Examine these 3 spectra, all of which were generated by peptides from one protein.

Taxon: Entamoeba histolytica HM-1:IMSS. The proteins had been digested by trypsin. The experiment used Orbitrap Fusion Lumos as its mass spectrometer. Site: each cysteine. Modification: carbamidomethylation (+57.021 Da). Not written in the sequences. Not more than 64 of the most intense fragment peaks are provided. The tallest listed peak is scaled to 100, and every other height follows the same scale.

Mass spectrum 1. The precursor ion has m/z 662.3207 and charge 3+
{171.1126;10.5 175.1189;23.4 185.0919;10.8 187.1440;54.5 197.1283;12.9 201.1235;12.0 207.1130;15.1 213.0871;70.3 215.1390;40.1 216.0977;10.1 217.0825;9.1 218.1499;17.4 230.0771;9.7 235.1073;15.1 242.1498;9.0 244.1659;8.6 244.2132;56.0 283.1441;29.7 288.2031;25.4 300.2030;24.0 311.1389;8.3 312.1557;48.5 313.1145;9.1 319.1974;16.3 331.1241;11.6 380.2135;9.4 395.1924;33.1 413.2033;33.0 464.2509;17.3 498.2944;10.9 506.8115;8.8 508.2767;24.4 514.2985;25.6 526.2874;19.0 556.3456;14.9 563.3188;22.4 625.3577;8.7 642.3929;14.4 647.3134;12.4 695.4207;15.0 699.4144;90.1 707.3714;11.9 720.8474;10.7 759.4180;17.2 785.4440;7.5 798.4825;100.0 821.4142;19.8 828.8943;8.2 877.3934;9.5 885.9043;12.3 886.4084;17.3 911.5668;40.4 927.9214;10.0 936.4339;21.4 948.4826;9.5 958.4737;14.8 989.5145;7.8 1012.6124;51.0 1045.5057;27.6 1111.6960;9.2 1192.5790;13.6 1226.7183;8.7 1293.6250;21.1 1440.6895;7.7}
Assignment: ITDNTFTFSHNGSPFTAK [secure, 99%]
Matched peaks:
187.1440	a(2)
312.1557	b(3)-H2O
215.1390	b(2)
1045.5057	y(10)
563.3188	y(5)
936.4339	y(17)(2+)
1293.6250	y(12)
821.4142	y(8)
218.1499	y(2)
886.4084	y(16)(2+) M+1
319.1974	y(3)
958.4737	y(9)
1192.5790	y(11)
197.1283	b(2)-H2O
647.3134	y(12)(2+)
885.9043	y(16)(2+)
201.1235	y(2)-NH3
707.3714	y(7)
331.1241	int(TDN)
720.8474	y(13)(2+)
927.9214	y(17)-NH3(2+)
877.3934	y(16)-NH3(2+)
313.1145	int(TDN-H2O)
1440.6895	y(13)

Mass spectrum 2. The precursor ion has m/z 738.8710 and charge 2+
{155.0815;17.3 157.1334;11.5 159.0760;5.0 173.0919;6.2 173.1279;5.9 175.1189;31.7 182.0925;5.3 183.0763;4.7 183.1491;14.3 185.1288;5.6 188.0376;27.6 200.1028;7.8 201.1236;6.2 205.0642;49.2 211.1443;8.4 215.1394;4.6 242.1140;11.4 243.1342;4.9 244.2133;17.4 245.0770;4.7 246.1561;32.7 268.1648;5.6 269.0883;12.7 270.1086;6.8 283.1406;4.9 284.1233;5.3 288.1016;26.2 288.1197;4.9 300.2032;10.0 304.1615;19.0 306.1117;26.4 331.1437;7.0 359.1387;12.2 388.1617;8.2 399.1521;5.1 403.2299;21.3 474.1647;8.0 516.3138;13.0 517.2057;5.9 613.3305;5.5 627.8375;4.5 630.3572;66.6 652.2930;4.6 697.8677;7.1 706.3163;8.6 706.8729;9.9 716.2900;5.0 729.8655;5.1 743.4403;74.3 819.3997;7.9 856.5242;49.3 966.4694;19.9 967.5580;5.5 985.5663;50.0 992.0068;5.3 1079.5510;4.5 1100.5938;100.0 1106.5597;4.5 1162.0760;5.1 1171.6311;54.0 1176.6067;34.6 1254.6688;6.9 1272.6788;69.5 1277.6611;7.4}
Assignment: GM(ox)TADELINLVER [secure, 99%]
Matched peaks:
1100.5938	y(9)
743.4403	y(6)
1272.6788	y(11)
630.3572	y(5)
1171.6311	y(10)
985.5663	y(8)
856.5242	y(7)
205.0642	b(2)
175.1189	y(1)
306.1117	b(3)
288.1016	b(3)-H2O
403.2299	y(3)
304.1615	y(2)
155.0815	int(TA-H2O)
516.3138	y(4)
359.1387	b(4)-H2O
242.1140	b(3)-CH4SO
706.8729	p-CH4SO(2+)
474.1647	b(5)-H2O
1254.6688	y(11)-H2O
270.1086	int(TAD-H2O)
173.0919	int(TA)
613.3305	y(5)-NH3
967.5580	y(8)-H2O
729.8655	p-H2O(2+)
716.2900	b(7)-H2O
243.1342	int(EL)
288.1197	int(TAD)
245.0770	int(DE)
215.1394	int(EL-CO)
627.8375	y(11)-H2O(2+)

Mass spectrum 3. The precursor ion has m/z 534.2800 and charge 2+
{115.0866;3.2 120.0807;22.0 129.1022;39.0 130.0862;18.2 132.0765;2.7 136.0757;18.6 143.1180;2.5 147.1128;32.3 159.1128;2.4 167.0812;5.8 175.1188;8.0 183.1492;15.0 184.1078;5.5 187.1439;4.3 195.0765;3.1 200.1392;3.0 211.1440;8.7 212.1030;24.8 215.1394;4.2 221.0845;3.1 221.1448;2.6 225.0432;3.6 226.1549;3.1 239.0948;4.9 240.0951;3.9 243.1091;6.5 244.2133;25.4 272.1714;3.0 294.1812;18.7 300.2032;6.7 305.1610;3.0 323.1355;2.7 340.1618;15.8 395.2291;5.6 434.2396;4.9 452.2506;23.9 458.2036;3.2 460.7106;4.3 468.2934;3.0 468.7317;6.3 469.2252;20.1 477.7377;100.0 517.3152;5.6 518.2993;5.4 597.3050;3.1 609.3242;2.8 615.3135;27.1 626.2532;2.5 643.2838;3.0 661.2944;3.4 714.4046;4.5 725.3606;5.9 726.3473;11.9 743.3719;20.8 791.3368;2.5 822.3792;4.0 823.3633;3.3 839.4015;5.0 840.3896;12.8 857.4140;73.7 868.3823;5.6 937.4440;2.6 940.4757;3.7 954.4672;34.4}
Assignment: LPNQYGTFK [secure, 99%]
Matched peaks:
477.7377	y(8)(2+)
857.4140	y(7)
129.1022	y(1)-H2O
954.4672	y(8)
147.1128	y(1)
615.3135	y(5)
212.1030	int(PN)
452.2506	y(4)
120.0807	immonium F
743.3719	y(6)
469.2252	y(8)-NH3(2+)
294.1812	y(2)
136.0757	immonium Y
130.0862	y(1)-NH3
340.1618	int(PNQ)
183.1492	a(2)
840.3896	y(7)-NH3
726.3473	y(6)-NH3
211.1440	b(2)
243.1091	int(NQ)
468.7317	y(8)-H2O(2+)
725.3606	y(6)-H2O
395.2291	y(3)
184.1078	int(PN-CO)
839.4015	y(7)-H2O
434.2396	y(4)-H2O
661.2944	int(PNQYGT)
597.3050	y(5)-H2O
937.4440	y(8)-NH3

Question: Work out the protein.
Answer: Uncharacterized protein (EHI_023330, C4LUP4).

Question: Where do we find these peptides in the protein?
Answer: ITDNTFTFSHNGSPFTAK (51-68), LPNQYGTFK (883-891), GMTADELINLVER (1039-1051).

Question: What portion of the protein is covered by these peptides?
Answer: 40 of 1060 residues; coverage 4%.